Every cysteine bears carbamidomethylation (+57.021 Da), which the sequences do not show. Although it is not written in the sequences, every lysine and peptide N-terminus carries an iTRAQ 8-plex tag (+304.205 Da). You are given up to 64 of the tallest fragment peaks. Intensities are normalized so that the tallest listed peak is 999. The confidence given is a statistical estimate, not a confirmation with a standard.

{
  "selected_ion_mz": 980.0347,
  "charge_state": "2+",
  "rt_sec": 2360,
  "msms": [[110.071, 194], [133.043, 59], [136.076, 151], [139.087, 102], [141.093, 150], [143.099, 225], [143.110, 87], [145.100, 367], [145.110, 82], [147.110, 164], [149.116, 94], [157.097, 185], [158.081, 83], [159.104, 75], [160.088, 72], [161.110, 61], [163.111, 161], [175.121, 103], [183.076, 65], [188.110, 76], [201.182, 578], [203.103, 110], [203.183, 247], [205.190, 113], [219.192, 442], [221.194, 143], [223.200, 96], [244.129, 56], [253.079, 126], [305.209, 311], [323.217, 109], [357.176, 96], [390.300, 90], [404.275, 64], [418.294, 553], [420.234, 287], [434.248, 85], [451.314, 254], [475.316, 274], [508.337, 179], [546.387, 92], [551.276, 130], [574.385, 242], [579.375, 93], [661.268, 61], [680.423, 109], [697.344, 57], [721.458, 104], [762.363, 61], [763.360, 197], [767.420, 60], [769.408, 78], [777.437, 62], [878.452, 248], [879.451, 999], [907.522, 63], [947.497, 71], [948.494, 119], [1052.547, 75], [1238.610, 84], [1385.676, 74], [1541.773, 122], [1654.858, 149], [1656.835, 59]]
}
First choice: IGVFGENEETAGK
Confidence: almost certain
PTMs: only the fixed ones
Elemental formula: C72[13C]14H139N21[15N]2O28
Monoisotopic mass: 1958.0570 Da
Matched intensity: 27%
Bonds covered: 9 of 12
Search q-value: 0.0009
Order not fixed by the main ion series: G5-E6, N7-E9
Interpreted peaks: 418.294 [b1], 305.209 [whole tag], 475.316 [b2], 451.314 [y1], 574.385 [b3], 508.337 [y2], 1541.773 [y12], 680.423 [y4], 721.458 [b4], 579.375 [y3], 546.387 [a3], 390.300 [a1], 1238.610 [y9], 1052.547 [y7], 1385.676 [y10], 907.522 [b6]

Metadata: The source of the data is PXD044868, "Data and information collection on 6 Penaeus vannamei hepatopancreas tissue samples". Sample from Penaeus vannamei. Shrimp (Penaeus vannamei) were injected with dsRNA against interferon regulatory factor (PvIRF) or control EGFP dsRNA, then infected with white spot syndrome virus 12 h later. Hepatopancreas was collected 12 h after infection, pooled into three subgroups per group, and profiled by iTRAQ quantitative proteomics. Experimental condition: material: hepatopancreas; treatment: white spot syndrome virus infection; time: 12 h post infection. Protein digestion was performed with trypsin. Note that the instrument was Q Exactive HF.